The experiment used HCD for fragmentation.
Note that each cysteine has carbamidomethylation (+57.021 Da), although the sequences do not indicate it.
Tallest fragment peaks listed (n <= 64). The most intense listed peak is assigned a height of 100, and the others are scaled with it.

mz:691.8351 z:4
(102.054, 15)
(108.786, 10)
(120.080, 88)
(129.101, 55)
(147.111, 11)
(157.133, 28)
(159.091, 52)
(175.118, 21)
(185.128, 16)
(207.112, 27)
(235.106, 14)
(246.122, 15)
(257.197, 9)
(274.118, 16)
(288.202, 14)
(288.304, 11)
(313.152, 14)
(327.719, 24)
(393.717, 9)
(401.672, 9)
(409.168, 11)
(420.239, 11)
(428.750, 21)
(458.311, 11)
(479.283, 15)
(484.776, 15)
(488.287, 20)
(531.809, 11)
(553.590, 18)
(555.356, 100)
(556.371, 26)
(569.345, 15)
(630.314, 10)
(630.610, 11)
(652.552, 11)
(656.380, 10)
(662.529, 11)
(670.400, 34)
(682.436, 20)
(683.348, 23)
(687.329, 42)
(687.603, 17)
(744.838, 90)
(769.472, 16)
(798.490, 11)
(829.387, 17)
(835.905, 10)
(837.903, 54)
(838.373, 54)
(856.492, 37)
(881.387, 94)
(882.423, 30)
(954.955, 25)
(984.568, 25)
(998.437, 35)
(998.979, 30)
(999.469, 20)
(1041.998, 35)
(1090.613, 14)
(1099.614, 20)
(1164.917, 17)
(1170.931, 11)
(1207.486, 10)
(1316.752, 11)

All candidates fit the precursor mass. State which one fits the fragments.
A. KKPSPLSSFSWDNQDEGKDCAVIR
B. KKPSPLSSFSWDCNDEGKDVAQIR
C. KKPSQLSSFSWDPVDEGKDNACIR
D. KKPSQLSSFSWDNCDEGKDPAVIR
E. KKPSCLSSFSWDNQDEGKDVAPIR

Answer: D, KKPSQLSSFSWDNCDEGKDPAVIR. Matched ions (b and y): 5 for A, 4 for B, 14 for C, 18 for D and 7 for E.

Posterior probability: 0.99
Annotation: imm(E) at 102.054, imm(F) at 120.080, b(2)²⁺ at 129.101, imm(W) at 159.091, y(1) at 175.118, b(2) at 257.197, internal SW at 274.118, y(2) at 288.202, internal PSQ at 313.152, b(8)-NH3²⁺ at 420.239, b(8)²⁺ at 428.750, y(4) at 458.311, y(5) at 555.356, b(5) at 569.345, y(11)²⁺ at 630.314, y(6) at 670.400, b(6) at 682.436, y(12)²⁺ at 687.329, y(13)²⁺ at 744.838, b(7) at 769.472, y(7) at 798.490, b(8) at 856.492, y(15)²⁺ at 881.387, y(17)²⁺ at 998.437